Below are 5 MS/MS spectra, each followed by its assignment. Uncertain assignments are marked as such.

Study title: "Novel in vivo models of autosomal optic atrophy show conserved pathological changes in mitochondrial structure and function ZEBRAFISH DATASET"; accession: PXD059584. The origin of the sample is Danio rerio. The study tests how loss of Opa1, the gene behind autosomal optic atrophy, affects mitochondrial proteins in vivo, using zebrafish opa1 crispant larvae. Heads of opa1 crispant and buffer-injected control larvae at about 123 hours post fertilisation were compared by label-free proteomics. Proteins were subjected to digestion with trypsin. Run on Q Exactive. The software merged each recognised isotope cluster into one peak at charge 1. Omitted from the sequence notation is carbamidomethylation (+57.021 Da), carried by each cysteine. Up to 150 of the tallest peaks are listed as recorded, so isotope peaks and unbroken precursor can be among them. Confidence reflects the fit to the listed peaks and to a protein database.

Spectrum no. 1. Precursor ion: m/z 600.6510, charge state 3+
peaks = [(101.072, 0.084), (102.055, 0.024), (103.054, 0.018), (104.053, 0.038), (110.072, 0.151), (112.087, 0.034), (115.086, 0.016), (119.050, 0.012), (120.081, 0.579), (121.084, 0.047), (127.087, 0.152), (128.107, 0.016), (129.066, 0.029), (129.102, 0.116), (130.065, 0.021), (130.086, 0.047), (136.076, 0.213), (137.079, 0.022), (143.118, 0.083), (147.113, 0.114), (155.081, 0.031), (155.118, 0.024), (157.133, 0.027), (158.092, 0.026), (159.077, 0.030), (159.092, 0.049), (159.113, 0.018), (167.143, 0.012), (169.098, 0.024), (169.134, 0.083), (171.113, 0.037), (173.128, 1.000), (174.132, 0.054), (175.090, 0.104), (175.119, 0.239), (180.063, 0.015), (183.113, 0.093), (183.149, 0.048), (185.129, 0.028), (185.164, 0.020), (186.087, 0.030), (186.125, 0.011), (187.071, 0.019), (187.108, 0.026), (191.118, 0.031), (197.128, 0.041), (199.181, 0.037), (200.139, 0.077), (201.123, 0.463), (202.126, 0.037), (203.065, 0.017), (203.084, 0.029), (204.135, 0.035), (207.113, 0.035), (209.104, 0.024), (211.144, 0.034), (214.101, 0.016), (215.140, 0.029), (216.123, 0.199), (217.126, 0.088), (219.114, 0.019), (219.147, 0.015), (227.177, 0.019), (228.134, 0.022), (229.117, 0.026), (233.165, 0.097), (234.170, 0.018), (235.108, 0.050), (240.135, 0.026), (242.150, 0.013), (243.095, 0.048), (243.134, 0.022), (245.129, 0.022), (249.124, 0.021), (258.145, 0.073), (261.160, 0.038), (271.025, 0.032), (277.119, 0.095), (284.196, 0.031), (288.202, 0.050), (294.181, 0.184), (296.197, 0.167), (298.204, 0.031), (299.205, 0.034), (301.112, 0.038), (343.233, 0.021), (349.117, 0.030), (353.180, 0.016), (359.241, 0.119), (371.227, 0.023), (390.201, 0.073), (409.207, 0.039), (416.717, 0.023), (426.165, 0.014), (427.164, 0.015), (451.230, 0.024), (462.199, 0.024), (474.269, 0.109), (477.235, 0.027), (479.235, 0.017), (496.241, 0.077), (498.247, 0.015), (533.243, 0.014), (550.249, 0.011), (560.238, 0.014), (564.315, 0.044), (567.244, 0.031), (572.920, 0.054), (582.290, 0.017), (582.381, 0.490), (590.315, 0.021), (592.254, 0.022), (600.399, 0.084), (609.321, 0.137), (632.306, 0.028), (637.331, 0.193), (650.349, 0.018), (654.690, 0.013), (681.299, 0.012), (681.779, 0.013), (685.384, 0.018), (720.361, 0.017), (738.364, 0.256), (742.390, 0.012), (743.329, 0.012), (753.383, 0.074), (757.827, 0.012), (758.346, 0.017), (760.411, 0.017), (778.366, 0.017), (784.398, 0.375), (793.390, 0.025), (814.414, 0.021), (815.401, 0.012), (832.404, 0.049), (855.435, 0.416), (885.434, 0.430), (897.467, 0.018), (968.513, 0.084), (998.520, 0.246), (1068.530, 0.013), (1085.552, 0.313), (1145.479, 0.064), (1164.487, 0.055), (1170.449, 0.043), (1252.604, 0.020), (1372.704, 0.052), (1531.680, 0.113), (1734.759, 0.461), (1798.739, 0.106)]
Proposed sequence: TVGILSNM[Oxidation]IAFYDLAR, very strong, 98%
Mods: oxidation on M8 | Calculated monoisotopic mass: 1798.9288 Da | Error: +1.3 ppm | Residues the ladder does not order: T1-V2, L5-N7, L14-A15
Explained peaks: 173.128: a(2); 120.081: imm F; 201.123: b(2); 855.435: y(7); 784.398: y(6); 175.119: y(1); 136.076: imm Y; 637.331: y(5); 359.241: y(3); 474.269: y(4); 183.113: b(2)-H2O; 968.513: y(8); 143.118: int GI-CO; 258.145: b(3); 174.132: a(2) isotope; 121.084: imm F isotope; 104.053: imm M; 171.113: int GI; 202.126: b(2) isotope; 199.181: int IL-CO; 112.087: imm R-NH3; 284.196: int GIL; 191.118: int AF-CO; 349.117: int SNM[Oxidation]; 185.129: int IA; 157.133: int IA-CO; 158.092: y(1)-NH3; 229.117: int DL; 240.135: b(3)-H2O; 462.199: int LSNM[Oxidation]; 371.227: b(4); 137.079: imm Y isotope; 814.414: b(8)-H2O; 343.233: a(4); 227.177: int IL; 219.114: int AF; 685.384: b(7); 479.235: int M[Oxidation]IAF; 426.165: int FYD; 815.401: b(8)-NH3

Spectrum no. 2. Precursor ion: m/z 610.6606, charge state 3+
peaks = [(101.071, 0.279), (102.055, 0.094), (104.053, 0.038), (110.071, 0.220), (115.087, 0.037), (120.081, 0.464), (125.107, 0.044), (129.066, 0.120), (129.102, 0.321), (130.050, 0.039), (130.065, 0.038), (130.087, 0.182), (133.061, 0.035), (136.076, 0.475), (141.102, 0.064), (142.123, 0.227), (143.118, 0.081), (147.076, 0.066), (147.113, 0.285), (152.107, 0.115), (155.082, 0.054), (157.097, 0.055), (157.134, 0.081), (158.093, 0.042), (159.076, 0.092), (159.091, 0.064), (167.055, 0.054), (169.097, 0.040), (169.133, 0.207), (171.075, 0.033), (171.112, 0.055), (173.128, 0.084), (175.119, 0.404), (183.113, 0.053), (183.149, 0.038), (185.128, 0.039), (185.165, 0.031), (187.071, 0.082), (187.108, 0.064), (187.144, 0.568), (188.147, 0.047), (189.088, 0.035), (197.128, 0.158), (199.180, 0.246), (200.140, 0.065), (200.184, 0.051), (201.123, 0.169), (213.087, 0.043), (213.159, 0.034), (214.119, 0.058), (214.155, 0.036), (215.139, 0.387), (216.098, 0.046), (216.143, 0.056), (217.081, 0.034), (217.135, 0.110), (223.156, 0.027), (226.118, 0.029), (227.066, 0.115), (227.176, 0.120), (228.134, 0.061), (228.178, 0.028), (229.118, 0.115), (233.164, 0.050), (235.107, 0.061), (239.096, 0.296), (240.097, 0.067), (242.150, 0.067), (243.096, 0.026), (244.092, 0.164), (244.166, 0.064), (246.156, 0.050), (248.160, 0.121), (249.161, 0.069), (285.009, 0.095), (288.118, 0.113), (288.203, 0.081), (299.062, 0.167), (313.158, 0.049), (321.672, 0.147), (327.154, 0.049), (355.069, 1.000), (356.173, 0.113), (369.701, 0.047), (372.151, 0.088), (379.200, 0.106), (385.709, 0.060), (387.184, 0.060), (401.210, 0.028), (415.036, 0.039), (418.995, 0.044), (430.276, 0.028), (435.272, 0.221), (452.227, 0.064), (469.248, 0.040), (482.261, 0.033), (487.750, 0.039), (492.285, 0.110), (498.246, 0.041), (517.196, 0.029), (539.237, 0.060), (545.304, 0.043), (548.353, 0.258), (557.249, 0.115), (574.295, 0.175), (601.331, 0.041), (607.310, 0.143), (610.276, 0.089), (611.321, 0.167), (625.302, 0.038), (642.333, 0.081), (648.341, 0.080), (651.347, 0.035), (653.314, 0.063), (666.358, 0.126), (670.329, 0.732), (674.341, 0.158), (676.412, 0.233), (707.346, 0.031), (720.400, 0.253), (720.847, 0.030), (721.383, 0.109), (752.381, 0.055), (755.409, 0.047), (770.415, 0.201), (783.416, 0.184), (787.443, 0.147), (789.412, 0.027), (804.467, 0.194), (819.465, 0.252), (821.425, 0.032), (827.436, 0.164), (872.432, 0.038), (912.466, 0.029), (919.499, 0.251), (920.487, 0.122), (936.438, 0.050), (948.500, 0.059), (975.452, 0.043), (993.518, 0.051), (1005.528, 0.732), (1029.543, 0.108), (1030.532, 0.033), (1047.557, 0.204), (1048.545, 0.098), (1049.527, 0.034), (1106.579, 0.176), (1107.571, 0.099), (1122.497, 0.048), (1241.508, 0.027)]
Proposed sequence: AFHSNLIQDQQLFIR, very strong, 99%
Mods: none | Calculated monoisotopic mass: 1828.9584 Da | Error: +0.8 ppm | Residues the ladder does not order: A1-H3, S4-N5
Explained peaks: 670.329: b(6); 120.081: imm F; 175.119: y(1); 101.071: imm Q; 548.353: y(4); 919.499: y(7); 676.412: y(5); 435.272: y(3); 110.071: imm H; 1047.557: y(8); 804.467: y(6); 783.416: b(7); 787.443: y(6)-NH3; 557.249: b(5); 356.173: b(3); 1029.543: y(8)-H2O; 372.151: int QDQ; 288.203: y(2); 642.333: a(6); 452.227: int HSNL; 539.237: b(5)-H2O; 327.154: b(6)-NH3 2+; 158.093: y(1)-NH3; 1030.532: y(8)-NH3

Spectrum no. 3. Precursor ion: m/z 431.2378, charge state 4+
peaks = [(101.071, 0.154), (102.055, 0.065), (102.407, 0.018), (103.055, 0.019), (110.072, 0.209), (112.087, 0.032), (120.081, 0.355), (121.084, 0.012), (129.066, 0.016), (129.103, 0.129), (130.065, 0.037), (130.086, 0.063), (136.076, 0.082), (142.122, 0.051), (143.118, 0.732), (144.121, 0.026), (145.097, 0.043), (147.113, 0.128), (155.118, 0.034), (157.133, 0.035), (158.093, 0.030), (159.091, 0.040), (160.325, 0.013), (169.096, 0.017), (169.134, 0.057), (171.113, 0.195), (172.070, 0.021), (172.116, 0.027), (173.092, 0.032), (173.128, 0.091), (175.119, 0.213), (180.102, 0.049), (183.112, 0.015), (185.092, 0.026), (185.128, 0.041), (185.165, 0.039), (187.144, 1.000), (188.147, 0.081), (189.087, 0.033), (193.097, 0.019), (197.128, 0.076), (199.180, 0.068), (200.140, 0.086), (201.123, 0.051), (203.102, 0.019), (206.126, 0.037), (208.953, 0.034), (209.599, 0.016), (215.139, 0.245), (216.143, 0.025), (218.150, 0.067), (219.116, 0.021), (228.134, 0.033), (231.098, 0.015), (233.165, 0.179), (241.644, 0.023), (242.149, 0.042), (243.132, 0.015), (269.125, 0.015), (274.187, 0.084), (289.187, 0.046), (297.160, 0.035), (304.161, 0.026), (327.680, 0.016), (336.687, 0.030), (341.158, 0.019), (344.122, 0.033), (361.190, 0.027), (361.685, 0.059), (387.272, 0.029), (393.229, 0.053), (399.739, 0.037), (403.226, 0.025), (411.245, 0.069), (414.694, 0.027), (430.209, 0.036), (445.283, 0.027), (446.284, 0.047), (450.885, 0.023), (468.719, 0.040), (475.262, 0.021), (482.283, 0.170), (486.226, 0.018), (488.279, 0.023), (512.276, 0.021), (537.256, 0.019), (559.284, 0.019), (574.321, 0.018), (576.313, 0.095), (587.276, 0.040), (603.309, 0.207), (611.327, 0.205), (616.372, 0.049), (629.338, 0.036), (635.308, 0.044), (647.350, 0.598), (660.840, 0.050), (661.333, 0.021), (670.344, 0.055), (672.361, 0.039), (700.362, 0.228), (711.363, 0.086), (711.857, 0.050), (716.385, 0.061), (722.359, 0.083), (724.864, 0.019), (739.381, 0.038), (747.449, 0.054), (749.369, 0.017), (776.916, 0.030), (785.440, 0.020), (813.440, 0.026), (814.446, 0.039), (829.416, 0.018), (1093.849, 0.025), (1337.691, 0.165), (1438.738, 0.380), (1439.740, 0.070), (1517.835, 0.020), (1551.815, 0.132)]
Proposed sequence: AVLTAREELQEAHVR, very strong, 99%
Mods: none | Calculated monoisotopic mass: 1720.9220 Da | Error: +0.0 ppm | Residues the ladder does not order: A1-V2, A5-L9
Explained peaks: 187.144: int LT-CO; 143.118: a(2); 647.350: b(12)-H2O 2+; 1438.738: y(12); 215.139: int LT; 175.119: y(1); 110.072: imm H; 611.327: y(5); 171.113: b(2); 482.283: y(4); 1337.691: y(11); 101.071: imm Q; 1551.815: y(13); 711.363: y(12)-NH3 2+; 274.187: y(2); 722.359: y(6)-NH3; 188.147: int LT-CO isotope; 197.128: int LT-H2O; 1439.740: y(12) isotope; 411.245: y(3); 102.055: imm E; 361.685: y(6)-NH3 2+; 660.840: y(11)-NH3 2+; 145.097: int TA-CO; 242.149: int LQ; 739.381: y(6); 206.126: y(3) 2+; 297.160: y(5)-H2O 2+; 112.087: imm R-NH3; 173.092: int TA; 158.093: y(1)-NH3; 361.190: y(6)-H2O 2+; 172.116: b(2) isotope; 144.121: a(2) isotope; 216.143: int LT isotope; 241.644: y(4) 2+; 243.132: int EL

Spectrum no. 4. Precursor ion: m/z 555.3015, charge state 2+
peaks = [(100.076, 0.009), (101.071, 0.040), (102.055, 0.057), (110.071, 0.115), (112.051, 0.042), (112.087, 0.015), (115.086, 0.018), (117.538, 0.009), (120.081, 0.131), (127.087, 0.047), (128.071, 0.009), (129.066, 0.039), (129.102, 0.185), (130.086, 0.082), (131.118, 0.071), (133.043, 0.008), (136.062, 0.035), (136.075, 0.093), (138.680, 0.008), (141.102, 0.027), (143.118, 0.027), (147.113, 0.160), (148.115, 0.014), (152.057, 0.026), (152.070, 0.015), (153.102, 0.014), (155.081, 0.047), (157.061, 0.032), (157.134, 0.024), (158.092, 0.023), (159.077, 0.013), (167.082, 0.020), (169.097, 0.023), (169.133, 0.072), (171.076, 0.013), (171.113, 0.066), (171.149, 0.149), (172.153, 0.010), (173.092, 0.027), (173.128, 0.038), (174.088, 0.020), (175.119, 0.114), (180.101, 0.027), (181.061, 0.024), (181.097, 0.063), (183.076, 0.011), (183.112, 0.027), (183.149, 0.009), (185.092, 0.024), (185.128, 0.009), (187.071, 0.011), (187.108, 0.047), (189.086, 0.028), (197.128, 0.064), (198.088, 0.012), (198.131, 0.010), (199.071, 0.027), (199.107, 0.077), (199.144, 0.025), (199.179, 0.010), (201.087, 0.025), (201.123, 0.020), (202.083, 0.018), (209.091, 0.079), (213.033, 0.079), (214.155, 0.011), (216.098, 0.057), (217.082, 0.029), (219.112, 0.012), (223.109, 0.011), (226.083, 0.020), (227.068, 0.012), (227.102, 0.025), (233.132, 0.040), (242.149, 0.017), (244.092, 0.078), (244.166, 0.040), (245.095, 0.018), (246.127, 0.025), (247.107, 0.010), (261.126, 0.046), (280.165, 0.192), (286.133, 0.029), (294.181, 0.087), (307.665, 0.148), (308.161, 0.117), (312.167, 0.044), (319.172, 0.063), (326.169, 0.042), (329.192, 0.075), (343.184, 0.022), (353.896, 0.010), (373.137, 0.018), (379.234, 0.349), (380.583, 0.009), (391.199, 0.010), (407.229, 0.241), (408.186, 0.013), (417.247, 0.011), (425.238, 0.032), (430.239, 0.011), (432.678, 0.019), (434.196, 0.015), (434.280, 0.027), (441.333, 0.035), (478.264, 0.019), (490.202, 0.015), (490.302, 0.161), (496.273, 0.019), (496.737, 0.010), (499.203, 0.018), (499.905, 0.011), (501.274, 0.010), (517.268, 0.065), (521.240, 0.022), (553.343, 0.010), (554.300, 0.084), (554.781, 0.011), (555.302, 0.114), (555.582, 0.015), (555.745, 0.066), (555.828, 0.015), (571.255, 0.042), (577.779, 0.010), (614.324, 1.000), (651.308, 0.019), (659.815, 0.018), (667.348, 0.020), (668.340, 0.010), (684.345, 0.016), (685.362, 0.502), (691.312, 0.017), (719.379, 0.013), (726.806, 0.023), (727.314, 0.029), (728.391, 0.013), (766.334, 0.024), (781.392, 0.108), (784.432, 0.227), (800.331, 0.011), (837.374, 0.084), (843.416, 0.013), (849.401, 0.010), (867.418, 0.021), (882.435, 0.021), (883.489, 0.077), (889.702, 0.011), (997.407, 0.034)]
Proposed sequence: EPVVAPSTPGR, very strong, 99%
Mods: none | Calculated monoisotopic mass: 1108.5877 Da | Error: +0.7 ppm | Residues the ladder does not order: E1-P2, P9-G10
Explained peaks: 614.324: y(6); 685.362: y(7); 407.229: b(4)-H2O; 784.432: y(8); 171.149: int VV-CO; 307.665: y(6) 2+; 308.161: b(3)-H2O; 555.302: precursor 2+; 175.119: y(1); 209.091: b(2)-H2O; 199.107: a(2); 883.489: y(9); 329.192: y(3); 169.133: int PV-CO; 171.113: int VA; 517.268: y(5); 197.128: int PV; 102.055: a(1); 155.081: int PG; 127.087: int PG-CO; 312.167: y(3)-NH3; 326.169: b(3); 425.238: b(4); 189.086: int ST; 141.102: int AP-CO; 143.118: int VA-CO; 227.102: b(2); 199.144: int VV; 185.092: int PS; 169.097: int AP; 158.092: y(1)-NH3; 343.184: y(7) 2+; 167.082: int PS-H2O; 667.348: y(7)-H2O; 496.273: b(5); 478.264: b(5)-H2O; 112.087: imm R-NH3; 171.076: int ST-H2O; 430.239: y(4); 668.340: y(7)-NH3; 172.153: int VV-CO isotope; 198.131: int PV isotope

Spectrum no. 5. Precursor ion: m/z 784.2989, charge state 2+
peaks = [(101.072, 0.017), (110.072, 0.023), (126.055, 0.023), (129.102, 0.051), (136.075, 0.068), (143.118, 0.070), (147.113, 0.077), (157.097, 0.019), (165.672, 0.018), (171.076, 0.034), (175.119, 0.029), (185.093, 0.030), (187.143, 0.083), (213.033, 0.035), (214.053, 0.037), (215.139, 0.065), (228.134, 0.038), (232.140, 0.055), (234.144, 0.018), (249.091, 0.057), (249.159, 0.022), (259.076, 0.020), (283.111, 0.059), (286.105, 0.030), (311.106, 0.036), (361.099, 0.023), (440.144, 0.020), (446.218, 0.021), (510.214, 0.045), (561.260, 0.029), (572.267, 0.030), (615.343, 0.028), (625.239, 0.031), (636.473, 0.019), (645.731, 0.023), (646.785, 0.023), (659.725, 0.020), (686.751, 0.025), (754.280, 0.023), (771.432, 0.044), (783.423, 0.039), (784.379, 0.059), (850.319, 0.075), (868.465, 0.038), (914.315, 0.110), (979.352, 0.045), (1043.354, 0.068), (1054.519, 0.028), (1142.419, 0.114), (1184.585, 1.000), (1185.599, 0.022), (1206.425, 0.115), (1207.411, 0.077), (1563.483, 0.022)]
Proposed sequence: ITM[Oxidation]YECEDMM[Oxidation]GR, weak, 55%; or ITM[Oxidation]YECEDM[Oxidation]MGR, weak, 45%
Explained peaks under the best match: 1206.425: y(9); 1142.419: y(9)-CH4SO; 914.315: y(7); 187.143: a(2); 850.319: y(7)-CH4SO; 1043.354: y(8); 136.075: imm Y; 215.139: b(2); 232.140: y(2); 979.352: y(8)-CH4SO; 510.214: y(4); 625.239: y(5); 175.119: y(1); 754.280: y(6); 446.218: y(4)-CH4SO; 440.144: int M[Oxidation]YE